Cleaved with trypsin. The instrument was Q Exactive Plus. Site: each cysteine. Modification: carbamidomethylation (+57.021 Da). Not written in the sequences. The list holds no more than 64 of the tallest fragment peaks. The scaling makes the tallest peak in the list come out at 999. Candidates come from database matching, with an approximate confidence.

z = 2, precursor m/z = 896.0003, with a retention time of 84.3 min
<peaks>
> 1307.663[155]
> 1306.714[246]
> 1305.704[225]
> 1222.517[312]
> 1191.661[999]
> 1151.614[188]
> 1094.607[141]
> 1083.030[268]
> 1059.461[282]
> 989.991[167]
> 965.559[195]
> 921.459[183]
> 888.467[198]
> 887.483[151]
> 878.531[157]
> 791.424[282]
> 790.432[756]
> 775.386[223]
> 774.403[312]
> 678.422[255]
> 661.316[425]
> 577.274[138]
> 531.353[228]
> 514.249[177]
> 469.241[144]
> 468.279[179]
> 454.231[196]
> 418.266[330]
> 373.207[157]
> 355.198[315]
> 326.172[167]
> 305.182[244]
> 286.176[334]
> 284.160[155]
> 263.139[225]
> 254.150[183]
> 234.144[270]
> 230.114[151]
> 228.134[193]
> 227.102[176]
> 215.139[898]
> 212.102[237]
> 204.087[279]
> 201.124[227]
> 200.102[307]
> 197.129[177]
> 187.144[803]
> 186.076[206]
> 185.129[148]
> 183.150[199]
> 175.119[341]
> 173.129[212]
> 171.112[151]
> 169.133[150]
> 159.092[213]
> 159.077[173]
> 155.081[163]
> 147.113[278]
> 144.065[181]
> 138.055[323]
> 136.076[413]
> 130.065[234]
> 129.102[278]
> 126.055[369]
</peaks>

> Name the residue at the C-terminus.
K = lysine.

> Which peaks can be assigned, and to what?
147.113 y1; 234.144 y2; 305.182 y3; 418.266 y4; 531.353 y5; 678.422 y6; 878.531 y8; 965.559 y9; 1094.607 y10; 1191.661 y11; 1305.704 y12; 215.139 b2; 286.176 b3; 373.207 b4; 129.102 y1-H2O; 197.129 b2-H2O; 355.198 b4-H2O; 468.279 b5-H2O; 187.144 a2; 887.483 p-NH3²⁺; 454.231 internal LNPE; 514.249 internal PESSL; 661.316 internal PESSLF; 1306.714 y12 13C

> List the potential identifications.
TLASLNPESSLFIIASK (very strong, 99%)

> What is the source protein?
Glucose-6-phosphate isomerase (GPI, A0AC11BKA2), residues 203 to 219; number of other genes with the same peptide: 1.